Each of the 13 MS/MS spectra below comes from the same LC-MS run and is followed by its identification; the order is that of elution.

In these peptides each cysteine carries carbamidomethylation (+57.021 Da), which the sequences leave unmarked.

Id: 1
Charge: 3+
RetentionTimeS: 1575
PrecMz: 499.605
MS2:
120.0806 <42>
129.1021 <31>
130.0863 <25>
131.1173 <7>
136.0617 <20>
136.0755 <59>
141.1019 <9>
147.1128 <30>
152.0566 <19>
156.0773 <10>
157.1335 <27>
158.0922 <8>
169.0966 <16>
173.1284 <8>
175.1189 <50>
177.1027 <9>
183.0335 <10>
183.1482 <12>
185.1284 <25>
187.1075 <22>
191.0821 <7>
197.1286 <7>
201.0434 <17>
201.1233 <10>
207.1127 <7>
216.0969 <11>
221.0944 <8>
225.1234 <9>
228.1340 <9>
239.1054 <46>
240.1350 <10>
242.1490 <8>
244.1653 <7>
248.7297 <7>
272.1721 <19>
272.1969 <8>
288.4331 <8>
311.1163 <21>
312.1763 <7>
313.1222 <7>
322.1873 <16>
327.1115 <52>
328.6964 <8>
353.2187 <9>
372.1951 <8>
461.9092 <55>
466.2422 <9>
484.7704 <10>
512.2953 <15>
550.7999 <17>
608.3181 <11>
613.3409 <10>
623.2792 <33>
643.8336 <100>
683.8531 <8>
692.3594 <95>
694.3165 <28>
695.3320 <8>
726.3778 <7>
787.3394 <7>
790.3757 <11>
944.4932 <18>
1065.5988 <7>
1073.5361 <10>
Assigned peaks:
y1	175.12
y2	312.18
y4	512.30
y5	613.34
y8	944.49
y9(2+)	550.80
y10(2+)	608.32
y11(2+)	643.83
y12(2+)	692.36
y12(3+)	461.91
y1-17	158.09
y6-17(2+)	372.20
a2	183.15
immonium F	120.08
Best match: LPADRPSFTSIHR (confidence 0.99)
PTMs: none | Elemental formula: C66H105N21O19 | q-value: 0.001 | Protein match: Muscle, skeletal receptor tyrosine-protein kinase (MUSK, O15146) | Neutral mass: 1495.793 Da

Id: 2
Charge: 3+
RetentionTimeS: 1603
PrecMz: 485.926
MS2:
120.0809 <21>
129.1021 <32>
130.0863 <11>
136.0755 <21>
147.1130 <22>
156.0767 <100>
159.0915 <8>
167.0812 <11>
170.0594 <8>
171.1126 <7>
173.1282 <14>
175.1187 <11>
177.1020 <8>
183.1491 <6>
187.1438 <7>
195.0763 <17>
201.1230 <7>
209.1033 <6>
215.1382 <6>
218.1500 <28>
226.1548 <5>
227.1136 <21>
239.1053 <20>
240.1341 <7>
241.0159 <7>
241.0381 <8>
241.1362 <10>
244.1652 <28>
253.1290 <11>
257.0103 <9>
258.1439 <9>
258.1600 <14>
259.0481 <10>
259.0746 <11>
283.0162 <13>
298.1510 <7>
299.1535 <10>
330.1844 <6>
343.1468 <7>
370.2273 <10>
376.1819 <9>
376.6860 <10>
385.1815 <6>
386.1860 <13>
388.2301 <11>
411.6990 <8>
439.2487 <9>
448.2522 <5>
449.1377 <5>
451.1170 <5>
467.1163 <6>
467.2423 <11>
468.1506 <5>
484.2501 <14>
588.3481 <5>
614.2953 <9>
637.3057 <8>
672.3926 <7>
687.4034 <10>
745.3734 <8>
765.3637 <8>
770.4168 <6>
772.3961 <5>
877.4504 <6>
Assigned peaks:
y1	147.11
y2	218.15
y7	687.40
y9(2+)	448.25
y1-18	129.10
y1-17	130.09
y2-17	201.12
y9-18(2+)	439.25
b2-17	259.07
b6-18	614.30
b7-18(2+)	376.18
b8-18(2+)	411.70
Best match: QM[Oxidation]LTAAHALAVDAK (confidence 0.90)
PTMs: oxidation on M2 | Elemental formula: C62H106N18O20S | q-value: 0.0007 | Protein match: Focal adhesion kinase 1 (PTK2, Q05397) | Neutral mass: 1454.756 Da

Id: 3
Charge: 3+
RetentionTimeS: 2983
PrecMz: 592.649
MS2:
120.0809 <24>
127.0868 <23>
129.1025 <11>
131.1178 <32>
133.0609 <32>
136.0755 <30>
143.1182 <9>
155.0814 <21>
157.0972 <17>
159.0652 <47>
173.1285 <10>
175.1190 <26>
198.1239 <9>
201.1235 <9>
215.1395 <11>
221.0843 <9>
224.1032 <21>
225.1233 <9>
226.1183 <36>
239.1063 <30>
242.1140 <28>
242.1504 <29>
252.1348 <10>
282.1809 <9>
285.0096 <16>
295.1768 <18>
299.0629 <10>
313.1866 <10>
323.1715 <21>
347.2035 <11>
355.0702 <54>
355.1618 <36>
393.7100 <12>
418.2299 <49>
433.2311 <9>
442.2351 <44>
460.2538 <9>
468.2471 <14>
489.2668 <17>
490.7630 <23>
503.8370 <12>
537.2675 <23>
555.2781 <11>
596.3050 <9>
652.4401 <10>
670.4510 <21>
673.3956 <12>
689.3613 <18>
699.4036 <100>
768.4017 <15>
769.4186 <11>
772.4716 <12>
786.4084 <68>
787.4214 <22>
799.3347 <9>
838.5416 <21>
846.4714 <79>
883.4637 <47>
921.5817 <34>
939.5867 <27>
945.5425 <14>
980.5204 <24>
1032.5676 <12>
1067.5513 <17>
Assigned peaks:
y1	175.12
y6	689.36
y7	786.41
y7(2+)	393.71
y8	883.46
y8(2+)	442.24
y9	980.52
y9(2+)	490.76
y10	1067.55
b2	242.15
b5	596.31
y7-18	768.40
y8-18(2+)	433.23
b2-17	225.12
PQE internal	355.16
PQEI internal	468.25
PQEIS internal	555.28
Best match: LQPQEISPPPTANLDR (confidence 0.99)
PTMs: none | Elemental formula: C77H126N22O26 | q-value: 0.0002 | Protein match: Focal adhesion kinase 1 (PTK2, Q05397) | Neutral mass: 1774.925 Da

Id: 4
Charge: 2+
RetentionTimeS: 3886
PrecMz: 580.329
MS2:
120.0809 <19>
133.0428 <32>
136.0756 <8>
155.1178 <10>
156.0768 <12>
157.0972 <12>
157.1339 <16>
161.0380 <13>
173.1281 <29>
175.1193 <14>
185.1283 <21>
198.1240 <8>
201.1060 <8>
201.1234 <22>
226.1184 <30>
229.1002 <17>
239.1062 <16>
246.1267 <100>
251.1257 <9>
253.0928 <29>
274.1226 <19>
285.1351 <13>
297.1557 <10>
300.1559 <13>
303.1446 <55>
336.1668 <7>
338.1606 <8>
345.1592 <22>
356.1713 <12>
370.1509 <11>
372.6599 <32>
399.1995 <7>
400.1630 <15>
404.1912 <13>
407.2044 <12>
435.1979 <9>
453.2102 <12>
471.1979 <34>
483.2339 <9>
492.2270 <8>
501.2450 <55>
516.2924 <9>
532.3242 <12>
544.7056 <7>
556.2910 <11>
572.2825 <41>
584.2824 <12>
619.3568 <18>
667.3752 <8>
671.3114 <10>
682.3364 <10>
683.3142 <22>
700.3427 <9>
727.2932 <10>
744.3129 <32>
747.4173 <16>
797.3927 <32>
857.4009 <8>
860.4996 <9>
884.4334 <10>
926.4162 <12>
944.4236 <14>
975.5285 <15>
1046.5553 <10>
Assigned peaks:
y1	175.12
y4	532.32
y5	619.36
y6	747.42
y7	860.50
y8	975.53
y9	1046.56
b2	185.13
b3	300.16
a2	157.13
immonium F	120.08
Best match: IADLQSPLFR (confidence 0.90)
PTMs: none | Elemental formula: C53H86N14O15 | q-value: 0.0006 | Protein match: Sacsin (SACS, Q9NZJ4) | Neutral mass: 1158.643 Da

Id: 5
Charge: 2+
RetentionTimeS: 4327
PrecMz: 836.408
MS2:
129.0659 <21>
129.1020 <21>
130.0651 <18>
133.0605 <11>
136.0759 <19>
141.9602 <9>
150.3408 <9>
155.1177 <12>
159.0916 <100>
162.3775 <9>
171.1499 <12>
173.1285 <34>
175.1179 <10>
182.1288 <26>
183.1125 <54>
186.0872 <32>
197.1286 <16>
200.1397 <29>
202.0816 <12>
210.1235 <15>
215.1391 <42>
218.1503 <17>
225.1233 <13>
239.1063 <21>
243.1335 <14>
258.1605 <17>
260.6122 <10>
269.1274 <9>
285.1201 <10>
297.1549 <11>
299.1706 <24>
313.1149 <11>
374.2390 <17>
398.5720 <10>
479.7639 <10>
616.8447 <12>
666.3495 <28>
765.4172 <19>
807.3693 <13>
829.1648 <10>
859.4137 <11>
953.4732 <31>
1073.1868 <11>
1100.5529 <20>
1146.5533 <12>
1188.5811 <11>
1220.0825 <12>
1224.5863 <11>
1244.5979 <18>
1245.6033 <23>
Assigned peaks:
y2	218.15
y4	374.24
y6	666.35
y7	765.42
y9	953.47
y10	1100.55
y12	1244.60
b2	243.13
y1-18	129.10
y2-18	200.14
b2-18	225.12
a2	215.14
LGQ internal	299.17
immonium Y	136.08
y12 iso1	1245.60
Best match: ELGQGSFGMVYEGVAK (confidence 0.99)
PTMs: none | Elemental formula: C74H114N18O24S | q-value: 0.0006 | Protein match: Insulin-like growth factor 1 receptor (IGF1R, P08069) | Neutral mass: 1670.801 Da

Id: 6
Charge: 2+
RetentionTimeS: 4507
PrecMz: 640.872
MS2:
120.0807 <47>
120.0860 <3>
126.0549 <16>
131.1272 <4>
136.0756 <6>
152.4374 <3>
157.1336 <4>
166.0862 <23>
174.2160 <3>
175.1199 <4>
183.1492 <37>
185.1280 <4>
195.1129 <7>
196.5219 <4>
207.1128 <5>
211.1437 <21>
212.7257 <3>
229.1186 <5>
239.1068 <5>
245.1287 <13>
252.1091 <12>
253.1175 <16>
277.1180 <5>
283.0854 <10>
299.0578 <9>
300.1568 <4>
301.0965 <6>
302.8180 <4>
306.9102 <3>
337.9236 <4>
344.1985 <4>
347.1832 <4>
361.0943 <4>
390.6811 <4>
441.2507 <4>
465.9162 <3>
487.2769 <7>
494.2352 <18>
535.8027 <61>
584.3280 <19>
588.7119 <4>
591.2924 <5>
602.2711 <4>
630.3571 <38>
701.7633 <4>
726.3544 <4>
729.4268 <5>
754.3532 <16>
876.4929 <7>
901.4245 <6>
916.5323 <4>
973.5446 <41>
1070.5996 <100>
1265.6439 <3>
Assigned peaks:
y1	175.12
y6	630.36
y7	729.43
y8	876.49
y9	973.54
y9(2+)	487.28
y10	1070.60
y10(2+)	535.80
y11(2+)	584.33
b2	211.14
a2	183.15
PP internal	195.11
PF internal	245.13
PFV internal	344.20
PPFV internal	441.25
immonium F	120.08
Best match: LPPPFVPTLSGR (confidence 0.99)
PTMs: none | Elemental formula: C61H97N15O15 | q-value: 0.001 | Protein match: Serine/threonine-protein kinase N1 (PKN1, Q16512) | Neutral mass: 1279.729 Da

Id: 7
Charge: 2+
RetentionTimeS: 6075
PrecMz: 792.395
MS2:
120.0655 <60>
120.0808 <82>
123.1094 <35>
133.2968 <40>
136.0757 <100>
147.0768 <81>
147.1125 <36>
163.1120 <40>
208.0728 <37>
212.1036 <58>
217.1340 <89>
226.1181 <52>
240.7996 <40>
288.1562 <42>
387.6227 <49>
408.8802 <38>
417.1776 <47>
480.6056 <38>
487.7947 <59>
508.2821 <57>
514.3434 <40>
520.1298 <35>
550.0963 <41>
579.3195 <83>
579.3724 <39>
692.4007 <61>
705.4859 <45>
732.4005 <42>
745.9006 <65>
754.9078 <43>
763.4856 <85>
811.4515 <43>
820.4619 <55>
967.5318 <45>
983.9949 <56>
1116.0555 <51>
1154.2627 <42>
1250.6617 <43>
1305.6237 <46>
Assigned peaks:
y1	147.11
y4	508.28
y5	579.32
y6	692.40
y7	820.46
y8	967.53
b3	226.12
GPFD internal	417.18
immonium F	120.08
Best match: AGPFDEFQIATM[Oxidation]LK (confidence 0.99)
PTMs: oxidation on M12 | Elemental formula: C72H110N16O22S | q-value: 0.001 | Protein match: Serine/threonine-protein kinase 26 (STK26, Q9P289) | Neutral mass: 1582.775 Da

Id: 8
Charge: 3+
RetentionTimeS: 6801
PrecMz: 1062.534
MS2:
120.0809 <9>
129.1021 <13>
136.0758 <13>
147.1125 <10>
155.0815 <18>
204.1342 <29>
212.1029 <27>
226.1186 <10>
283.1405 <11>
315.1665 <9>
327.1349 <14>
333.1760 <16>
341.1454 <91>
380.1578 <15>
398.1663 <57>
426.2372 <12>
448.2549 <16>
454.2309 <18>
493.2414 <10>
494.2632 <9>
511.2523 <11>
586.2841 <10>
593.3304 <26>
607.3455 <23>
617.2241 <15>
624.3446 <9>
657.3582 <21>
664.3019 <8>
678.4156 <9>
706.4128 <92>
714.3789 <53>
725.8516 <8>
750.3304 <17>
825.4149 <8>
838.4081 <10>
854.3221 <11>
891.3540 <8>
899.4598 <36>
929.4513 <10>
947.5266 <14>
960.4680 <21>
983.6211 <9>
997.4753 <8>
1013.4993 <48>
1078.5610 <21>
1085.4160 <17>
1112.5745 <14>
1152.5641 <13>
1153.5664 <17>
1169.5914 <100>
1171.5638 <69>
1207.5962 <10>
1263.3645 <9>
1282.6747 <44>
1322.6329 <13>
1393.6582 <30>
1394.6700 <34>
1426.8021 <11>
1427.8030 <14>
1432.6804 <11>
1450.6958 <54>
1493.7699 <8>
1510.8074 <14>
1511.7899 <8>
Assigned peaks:
y1	147.11
y2	204.13
y3	333.18
y6	657.36
y7	714.38
y9	899.46
y10	1013.50
y11	1112.57
y12	1169.59
y13	1282.67
b6	593.33
b7	706.41
b10	947.53
b11	1078.56
b12	1207.60
b13	1322.63
b14	1393.66
b15	1450.70
y1-18	129.10
y3-18	315.17
y8-17	825.41
y12-17	1152.56
y15-17	1493.77
b15-18	1432.68
a7	678.42
PG internal	155.08
PN internal	212.10
AGP internal	226.12
QGP internal	283.14
DAGP internal	341.15
PNLE internal	454.23
PGPLE internal	494.26
PNLEG internal	511.25
PGPLEI internal	607.35
PSGMED internal	617.22
y12-17 iso1	1153.57
b14 iso1	1394.67
Best match: VPGPLEIPSGMEDAGPGADIIGVNGQGPNLEGK (confidence 0.99)
PTMs: none | Elemental formula: C137H221N37O48S | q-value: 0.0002 | Protein match: Nestin (NES, P48681) | Neutral mass: 3184.580 Da

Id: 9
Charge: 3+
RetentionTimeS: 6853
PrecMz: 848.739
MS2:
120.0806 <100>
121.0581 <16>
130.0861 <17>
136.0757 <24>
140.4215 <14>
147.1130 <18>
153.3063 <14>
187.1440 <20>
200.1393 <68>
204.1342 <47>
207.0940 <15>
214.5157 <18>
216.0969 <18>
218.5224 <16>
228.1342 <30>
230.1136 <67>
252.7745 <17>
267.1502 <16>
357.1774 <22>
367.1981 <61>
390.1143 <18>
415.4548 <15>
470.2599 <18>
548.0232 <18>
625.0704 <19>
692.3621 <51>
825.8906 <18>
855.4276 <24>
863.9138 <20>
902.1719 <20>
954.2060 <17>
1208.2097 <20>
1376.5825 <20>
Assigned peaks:
y1	147.11
y2	204.13
y3	367.20
y6	692.36
y7	855.43
y11	1376.58
b2	228.13
b3	357.18
b4	470.26
y1-17	130.09
a2	200.14
SQ internal	216.10
immonium Y	136.08
Best match: NLELSQIQEIVDCM[Oxidation]YPVEYGK (confidence 0.90)
PTMs: oxidation on M14 | Elemental formula: C111H174N26O38S2 | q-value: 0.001 | Protein match: cGMP-dependent protein kinase 1 (PRKG1, Q13976) | Neutral mass: 2543.195 Da

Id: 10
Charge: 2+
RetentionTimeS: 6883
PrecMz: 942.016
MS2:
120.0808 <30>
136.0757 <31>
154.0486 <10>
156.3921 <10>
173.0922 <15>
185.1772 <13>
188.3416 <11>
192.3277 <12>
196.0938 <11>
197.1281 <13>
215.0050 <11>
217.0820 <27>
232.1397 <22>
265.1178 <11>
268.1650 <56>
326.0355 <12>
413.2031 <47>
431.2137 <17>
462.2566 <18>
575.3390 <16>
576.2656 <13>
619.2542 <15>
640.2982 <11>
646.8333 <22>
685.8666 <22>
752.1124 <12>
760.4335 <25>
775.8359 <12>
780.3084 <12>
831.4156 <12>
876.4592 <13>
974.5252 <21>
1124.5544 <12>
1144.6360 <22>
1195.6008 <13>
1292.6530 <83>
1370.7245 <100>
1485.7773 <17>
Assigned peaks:
y2	232.14
y7	760.43
y9	974.53
y11	1144.64
y13	1370.72
y13(2+)	685.87
b2	173.09
b3-18	268.17
Best match: ATLLNPEGLVDQVTSIGR (confidence 0.90)
PTMs: none | Elemental formula: C81H139N23O28 | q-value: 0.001 | Protein match: Hydroperoxide isomerase ALOXE3 (ALOXE3, Q9BYJ1) | Neutral mass: 1882.017 Da

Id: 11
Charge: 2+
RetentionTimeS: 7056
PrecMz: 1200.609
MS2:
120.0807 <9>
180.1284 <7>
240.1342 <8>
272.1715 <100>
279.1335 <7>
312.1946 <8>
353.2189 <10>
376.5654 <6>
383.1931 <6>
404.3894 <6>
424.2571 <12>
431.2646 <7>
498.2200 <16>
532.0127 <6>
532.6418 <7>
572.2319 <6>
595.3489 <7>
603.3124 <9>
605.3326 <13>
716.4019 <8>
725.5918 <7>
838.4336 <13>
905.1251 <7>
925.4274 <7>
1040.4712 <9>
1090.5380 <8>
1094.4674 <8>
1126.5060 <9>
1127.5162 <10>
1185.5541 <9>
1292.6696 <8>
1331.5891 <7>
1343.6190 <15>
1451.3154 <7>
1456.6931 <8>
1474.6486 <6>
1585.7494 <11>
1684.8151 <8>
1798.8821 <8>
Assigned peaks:
y2	272.17
y12	1185.55
y14	1343.62
y15	1456.69
y16	1585.75
y17	1684.82
b6	603.31
b7	716.40
y10-17	1040.47
FGLL internal	431.26
immonium F	120.08
Best match: LGDFGLLVELGTAGAGEVQEGDPR (confidence 0.90)
PTMs: none | Elemental formula: C104H166N28O37 | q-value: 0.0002 | Protein match: Membrane-associated tyrosine- and threonine-specific cdc2-inhibitory kinase (PKMYT1, Q99640) | Neutral mass: 2399.203 Da

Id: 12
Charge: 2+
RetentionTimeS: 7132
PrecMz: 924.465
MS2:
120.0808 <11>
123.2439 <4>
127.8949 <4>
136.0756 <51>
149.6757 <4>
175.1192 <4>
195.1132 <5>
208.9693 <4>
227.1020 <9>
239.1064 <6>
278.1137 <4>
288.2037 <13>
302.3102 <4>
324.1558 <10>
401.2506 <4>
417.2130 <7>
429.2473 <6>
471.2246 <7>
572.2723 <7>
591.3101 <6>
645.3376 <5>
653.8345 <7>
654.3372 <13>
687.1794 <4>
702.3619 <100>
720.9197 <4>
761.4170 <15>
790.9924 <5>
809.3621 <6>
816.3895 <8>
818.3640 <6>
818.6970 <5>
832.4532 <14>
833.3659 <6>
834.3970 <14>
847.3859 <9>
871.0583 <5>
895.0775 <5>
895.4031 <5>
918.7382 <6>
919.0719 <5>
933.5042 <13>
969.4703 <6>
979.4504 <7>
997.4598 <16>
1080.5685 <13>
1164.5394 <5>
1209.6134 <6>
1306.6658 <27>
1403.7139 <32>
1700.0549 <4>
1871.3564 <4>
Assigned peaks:
y1	175.12
y2	288.20
y5	591.31
y7	761.42
y8	832.45
y9	933.50
y10	1080.57
y11	1209.61
y12	1306.67
y12(2+)	653.83
y13	1403.71
y13(2+)	702.36
PP internal	195.11
PE internal	227.10
PPE internal	324.16
PPEF internal	471.22
PPEFT internal	572.27
immonium F	120.08
immonium Y	136.08
Best match: [Gln->pyro-Glu]-QGYLPPEFTAGLSSELR (confidence 0.99)
PTMs: cyclisation to pyroglutamate on the N-terminus | Elemental formula: C84H126N20O27 | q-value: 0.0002 | Protein match: Membrane-associated tyrosine- and threonine-specific cdc2-inhibitory kinase (PKMYT1, Q99640) | Neutral mass: 1846.915 Da

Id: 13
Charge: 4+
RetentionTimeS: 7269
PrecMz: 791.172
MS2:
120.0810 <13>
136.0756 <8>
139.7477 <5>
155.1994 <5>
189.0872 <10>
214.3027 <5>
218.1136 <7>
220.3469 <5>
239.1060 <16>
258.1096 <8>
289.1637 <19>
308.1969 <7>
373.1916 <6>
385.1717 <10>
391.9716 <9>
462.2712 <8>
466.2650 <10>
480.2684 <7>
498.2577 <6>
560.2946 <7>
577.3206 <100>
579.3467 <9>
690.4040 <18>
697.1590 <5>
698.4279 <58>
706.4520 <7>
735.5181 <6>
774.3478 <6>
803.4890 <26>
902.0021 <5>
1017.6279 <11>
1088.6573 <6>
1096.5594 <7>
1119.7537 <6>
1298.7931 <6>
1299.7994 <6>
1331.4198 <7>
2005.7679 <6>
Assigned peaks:
y4	480.27
y5	577.32
y5(2+)	289.16
y6	690.40
y7	803.49
y9	1017.63
y10	1088.66
y12	1298.79
y13(2+)	698.43
b4	385.17
b5	498.26
y5-17	560.29
a2	189.09
QE internal	258.11
PPL internal	308.20
immonium F	120.08
y12 iso1	1299.80
Best match: DTPALFNFTTQELSSNPPLATILIPPHAR (confidence 0.90)
PTMs: none | Elemental formula: C144H225N37O43 | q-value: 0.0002 | Protein match: Glycogen synthase kinase-3 beta (GSK3B, P49841) | Neutral mass: 3160.659 Da

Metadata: In terms of species, the sample is from Homo sapiens. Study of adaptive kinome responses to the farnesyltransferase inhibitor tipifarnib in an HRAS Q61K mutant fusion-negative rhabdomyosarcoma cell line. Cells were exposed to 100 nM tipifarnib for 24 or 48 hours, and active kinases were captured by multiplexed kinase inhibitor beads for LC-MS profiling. The enzyme used for digestion was trypsin. For these measurements the instrument was Q Exactive HF and fragmentation was done by HCD.